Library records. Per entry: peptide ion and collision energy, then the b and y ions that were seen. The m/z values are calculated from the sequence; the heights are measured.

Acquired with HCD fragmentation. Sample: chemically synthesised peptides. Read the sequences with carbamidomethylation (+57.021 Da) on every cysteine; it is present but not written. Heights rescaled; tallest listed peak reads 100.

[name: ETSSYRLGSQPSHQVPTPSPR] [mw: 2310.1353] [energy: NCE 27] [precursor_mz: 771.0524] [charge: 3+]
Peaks
175.119 / 2 (y1+)
231.098 / 2 (b2+)
272.172 / 2 (y2+)
327.682 / 2 (y6++)
456.257 / 5 (y4+)
509.775 / 12 (y9++)
555.265 / 3 (b10++)
557.304 / 1 (y5+)
601.817 / 15 (y11++)
603.791 / 2 (b11++)
654.357 / 100 (y6+)
715.837 / 18 (b13++)
737.873 / 2 (y14++)
753.425 / 29 (y7+)
779.866 / 58 (b14++)
794.416 / 2 (y15++)
829.400 / 69 (b15++)
872.466 / 1 (y16++)
881.484 / 24 (y8+)
928.450 / 2 (b17++)
953.998 / 3 (y17++)
981.464 / 2 (b9+)
997.514 / 3 (y18++)
1018.543 / 5 (y9+)
1041.030 / 7 (y19++)
1105.575 / 3 (y10+)
1109.522 / 22 (b10+)
1202.628 / 5 (y11+)
1293.607 / 11 (b12+)
1430.666 / 3 (b13+)
1657.793 / 1 (b15+)

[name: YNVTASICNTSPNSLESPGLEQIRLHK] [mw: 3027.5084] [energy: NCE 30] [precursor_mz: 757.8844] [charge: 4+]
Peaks
147.113 / 22 (y1+)
278.114 / 98 (b2+)
284.172 / 11 (y2+)
377.182 / 26 (b3+)
478.230 / 7 (b4+)
547.327 / 7 (y9++)
553.357 / 15 (y4+)
595.854 / 33 (y10++)
606.667 / 21 (y16+++)
639.370 / 30 (y11++)
703.891 / 24 (y12++)
749.383 / 20 (b7+)
760.433 / 19 (y13++)
794.500 / 9 (y6+)
798.413 / 8 (y21+++)
803.949 / 26 (y14++)
860.971 / 20 (y15++)
909.497 / 100 (y16++)
923.542 / 10 (y7+)
953.013 / 15 (y17++)
1003.537 / 13 (y18++)
1060.558 / 13 (y19++)
1140.574 / 17 (y20++)
1190.700 / 33 (y10+)
1277.732 / 22 (y11+)
1406.775 / 10 (y12+)
1519.859 / 7 (y13+)

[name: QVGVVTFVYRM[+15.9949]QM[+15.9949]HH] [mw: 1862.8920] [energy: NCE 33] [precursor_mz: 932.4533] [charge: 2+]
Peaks
156.077 / 100 (y1+)
228.134 / 25 (b2+)
285.156 / 26 (b3+)
293.136 / 15 (y2+)
384.224 / 32 (b4+)
483.293 / 10 (b5+)
1381.614 / 10 (y10+)

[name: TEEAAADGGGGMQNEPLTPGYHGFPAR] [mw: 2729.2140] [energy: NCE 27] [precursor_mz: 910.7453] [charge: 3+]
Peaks
175.119 / 7 (y1+)
231.098 / 60 (b2+)
342.682 / 4 (y6++)
343.209 / 21 (y3+)
360.140 / 49 (b3+)
431.177 / 39 (b4+)
490.277 / 5 (y4+)
501.251 / 52 (y9++)
502.214 / 23 (b5+)
547.299 / 20 (y5+)
551.775 / 18 (y10++)
573.251 / 11 (b6+)
656.844 / 41 (y12++)
684.358 / 17 (y6+)
688.278 / 9 (b7+)
721.365 / 10 (y13++)
778.386 / 6 (y14++)
842.416 / 9 (y15++)
904.442 / 11 (y8+)
907.936 / 5 (y16++)
936.446 / 8 (y17++)
964.957 / 15 (y18++)
993.468 / 20 (y19++)
1001.495 / 100 (y9+)
1021.979 / 59 (y20++)
1079.492 / 68 (y21++)
1102.543 / 17 (y10+)
1115.011 / 68 (y22++)
1150.529 / 39 (y23++)
1186.048 / 29 (y24++)
1250.569 / 29 (y25++)
1312.680 / 46 (y12+)
1441.722 / 8 (y13+)
1555.765 / 4 (y14+)

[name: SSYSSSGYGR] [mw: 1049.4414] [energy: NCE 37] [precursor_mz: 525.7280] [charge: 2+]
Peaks
175.071 / 9 (b2+)
175.119 / 9 (y1+)
232.140 / 3 (y2+)
338.135 / 3 (b3+)
395.204 / 3 (y3+)
425.167 / 1 (b4+)
452.225 / 13 (y4+)
539.257 / 22 (y5+)
626.289 / 48 (y6+)
713.321 / 100 (y7+)
876.385 / 23 (y8+)
963.417 / 2 (y9+)

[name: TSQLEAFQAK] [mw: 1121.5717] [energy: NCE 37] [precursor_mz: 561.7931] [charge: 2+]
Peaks
147.113 / 100 (y1+)
189.087 / 19 (b2+)
218.150 / 30 (y2+)
317.146 / 13 (b3+)
346.208 / 26 (y3+)
430.230 / 14 (b4+)
493.277 / 35 (y4+)
564.314 / 44 (y5+)
693.357 / 60 (y6+)
806.441 / 48 (y7+)
934.499 / 5 (y8+)